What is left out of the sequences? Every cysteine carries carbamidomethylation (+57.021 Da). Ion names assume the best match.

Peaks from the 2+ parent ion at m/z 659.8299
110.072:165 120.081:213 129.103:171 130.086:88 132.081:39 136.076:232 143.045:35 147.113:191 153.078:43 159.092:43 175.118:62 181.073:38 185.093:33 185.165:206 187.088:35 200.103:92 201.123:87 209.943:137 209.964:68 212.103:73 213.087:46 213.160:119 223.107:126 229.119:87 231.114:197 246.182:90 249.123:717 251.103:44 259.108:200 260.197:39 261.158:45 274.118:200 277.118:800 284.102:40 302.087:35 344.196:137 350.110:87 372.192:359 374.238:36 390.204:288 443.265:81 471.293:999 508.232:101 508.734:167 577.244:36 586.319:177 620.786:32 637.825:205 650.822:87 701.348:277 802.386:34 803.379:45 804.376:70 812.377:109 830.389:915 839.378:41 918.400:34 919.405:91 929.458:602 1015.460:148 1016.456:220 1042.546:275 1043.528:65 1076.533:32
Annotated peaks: {"120.081": "imm F", "129.103": "y1-H2O+", "130.086": "y1-NH3+", "147.113": "y1+", "185.093": "int. DP-CO", "185.165": "int. LV-CO", "201.123": "int. VE-CO", "212.103": "int. PN", "213.087": "int. DP", "213.160": "int. LV", "229.119": "int. VE", "249.123": "a2+", "259.108": "b2-H2O+", "260.197": "y2+", "261.158": "int. FL", "277.118": "b2+", "372.192": "b3-H2O+", "374.238": "y3+", "390.204": "b3+", "471.293": "y4+", "586.319": "y5+", "650.822": "precursor-H2O++", "701.348": "y6+", "812.377": "y7-H2O+", "830.389": "y7+", "929.458": "y8+", "1042.546": "y9+"}
Sequence: EFLVEDDPNLK, secure
Mods: none
Elemental formula: C59H91N13O21
Monoisotopic mass: 1317.6452 Da
Mass error: +0.0 ppm
Cleavages seen: 9 of 10
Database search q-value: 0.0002
Observed mass: 1317.645 Da
Order not shown by the fragments: E1-F2

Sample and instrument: Taxonomy: Arabidopsis thaliana. Sample conditions: strain: Columbia-0; genotype: wild type. The peptides result from digestion with trypsin. Fragmentation: HCD; instrument: Q Exactive HF.